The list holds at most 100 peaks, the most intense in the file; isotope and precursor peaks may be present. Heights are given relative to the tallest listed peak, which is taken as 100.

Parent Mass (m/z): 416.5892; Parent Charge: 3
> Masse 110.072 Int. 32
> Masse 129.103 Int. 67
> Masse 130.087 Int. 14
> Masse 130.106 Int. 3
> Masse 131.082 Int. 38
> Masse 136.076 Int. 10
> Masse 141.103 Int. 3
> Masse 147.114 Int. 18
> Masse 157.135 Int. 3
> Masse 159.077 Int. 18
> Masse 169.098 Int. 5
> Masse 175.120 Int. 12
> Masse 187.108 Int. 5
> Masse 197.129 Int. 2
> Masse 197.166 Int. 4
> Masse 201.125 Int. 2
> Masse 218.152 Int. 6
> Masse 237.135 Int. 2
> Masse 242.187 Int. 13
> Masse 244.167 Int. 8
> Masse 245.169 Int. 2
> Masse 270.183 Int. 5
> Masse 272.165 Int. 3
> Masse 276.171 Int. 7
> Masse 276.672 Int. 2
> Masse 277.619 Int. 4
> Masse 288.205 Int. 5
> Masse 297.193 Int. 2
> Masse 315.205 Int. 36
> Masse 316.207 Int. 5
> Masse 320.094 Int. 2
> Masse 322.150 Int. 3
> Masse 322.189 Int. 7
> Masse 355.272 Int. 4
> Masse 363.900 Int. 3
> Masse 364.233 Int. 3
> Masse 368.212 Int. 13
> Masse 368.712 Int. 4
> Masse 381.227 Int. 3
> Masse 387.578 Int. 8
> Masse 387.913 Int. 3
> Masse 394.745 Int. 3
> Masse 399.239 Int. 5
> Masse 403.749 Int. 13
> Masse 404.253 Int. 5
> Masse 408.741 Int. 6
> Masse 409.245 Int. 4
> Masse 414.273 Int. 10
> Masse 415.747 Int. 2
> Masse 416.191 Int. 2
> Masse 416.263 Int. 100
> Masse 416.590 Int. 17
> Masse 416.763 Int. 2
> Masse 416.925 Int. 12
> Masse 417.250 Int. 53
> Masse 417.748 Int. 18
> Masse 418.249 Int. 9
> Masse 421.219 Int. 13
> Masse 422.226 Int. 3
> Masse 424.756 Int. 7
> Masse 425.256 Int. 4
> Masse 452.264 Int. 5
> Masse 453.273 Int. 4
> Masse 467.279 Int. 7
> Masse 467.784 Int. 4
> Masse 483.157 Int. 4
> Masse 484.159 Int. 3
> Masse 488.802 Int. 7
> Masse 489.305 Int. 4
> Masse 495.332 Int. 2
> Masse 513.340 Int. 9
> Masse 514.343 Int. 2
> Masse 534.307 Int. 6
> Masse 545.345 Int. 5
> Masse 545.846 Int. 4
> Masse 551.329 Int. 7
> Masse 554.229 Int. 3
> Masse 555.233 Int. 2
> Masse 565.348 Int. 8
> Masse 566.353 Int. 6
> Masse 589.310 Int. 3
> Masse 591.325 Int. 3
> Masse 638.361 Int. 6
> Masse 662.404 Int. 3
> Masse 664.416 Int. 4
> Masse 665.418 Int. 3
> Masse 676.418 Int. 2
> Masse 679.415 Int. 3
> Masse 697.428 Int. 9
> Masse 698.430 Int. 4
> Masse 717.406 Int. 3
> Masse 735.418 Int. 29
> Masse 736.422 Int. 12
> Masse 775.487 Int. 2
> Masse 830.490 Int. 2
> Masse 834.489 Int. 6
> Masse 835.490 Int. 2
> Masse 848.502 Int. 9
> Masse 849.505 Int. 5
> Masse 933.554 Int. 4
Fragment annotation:
m/z 147.11: y1
m/z 218.15: y2
m/z 315.21: y3
m/z 414.27: y4
m/z 551.33: y5
m/z 276.17: y5^2+
m/z 638.36: y6
m/z 735.42: y7
m/z 368.21: y7^2+
m/z 848.50: y8
m/z 424.76: y8^2+
m/z 488.80: y9^2+
m/z 545.35: y10^2+
m/z 363.90: y10^3+
m/z 387.58: y11^3+
m/z 159.08: b2
m/z 272.17: b3
m/z 513.34: b5
m/z 697.43: b7
m/z 834.49: b8
m/z 933.55: b9
m/z 467.28: b9^2+
m/z 129.10: y1-H2O
m/z 130.09: y1-NH3
m/z 201.13: y2-NH3
m/z 297.19: y3-H2O
m/z 534.31: y5-NH3
m/z 717.41: y7-H2O
m/z 830.49: y8-H2O
m/z 495.33: b5-H2O
m/z 679.42: b7-H2O
m/z 408.74: b8-H2O^2+
m/z 131.08: a2
m/z 244.17: a3
m/z 416.59: precursor^3+
m/z 141.10: internal PA-CO
m/z 169.10: internal PA
m/z 197.13: internal VP
m/z 237.14: internal HV
m/z 242.19: internal LK
m/z 322.15: internal PSH
m/z 355.27: internal LKL
m/z 421.22: internal PSHV
m/z 589.31: internal PSHVPA
m/z 110.07: imm(H)
m/z 130.11: y1-H2O iso1
m/z 245.17: a3 iso1
m/z 276.67: y5^2+ iso1
m/z 316.21: y3 iso1
m/z 364.23: y10^3+ iso1
m/z 368.71: y7^2+ iso1
m/z 387.91: y11^3+ iso1
m/z 409.25: b8-H2O^2+ iso1
m/z 416.93: precursor^3+ iso1
m/z 422.23: internal PSHV iso1
m/z 425.26: y8^2+ iso1
m/z 467.78: b9^2+ iso1
m/z 489.31: y9^2+ iso1
m/z 514.34: b5 iso1
m/z 545.85: y10^2+ iso1
m/z 698.43: b7 iso1
m/z 736.42: y7 iso1
m/z 835.49: b8 iso1
m/z 849.51: y8 iso1
Match: SALKLPSHVPAK
Certainty: confident
Mods: none; Formula: C57H98N16O15; Monoisotopic mass: 1246.7398 Da; Precursor mass error: +4.8 ppm; Matched intensity: 63%; Bonds covered: 11 of 11; Organism: Acididesulfobacillus acetoxydans; Order not shown by the fragments: none
Likely interfering peptide: YGM(ox)DVVLAHPK, 3+, precursor 415.88. Ions: y3 381.23, y4 452.26, b4 483.16, y5 565.35, y6 664.42

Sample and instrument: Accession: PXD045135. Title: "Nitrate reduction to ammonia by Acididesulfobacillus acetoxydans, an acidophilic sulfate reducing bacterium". Organism: Acididesulfobacillus acetoxydans. Sample conditions: strain: DSM 29876; material: cells; medium: anoxic basal medium with glycerol and yeast extract; time: mid-exponential phase; treatment: nitrate as electron acceptor (20 mM nitrate). Proteins were digested with trypsin. Acquisition: HCD on Orbitrap Exploris 480.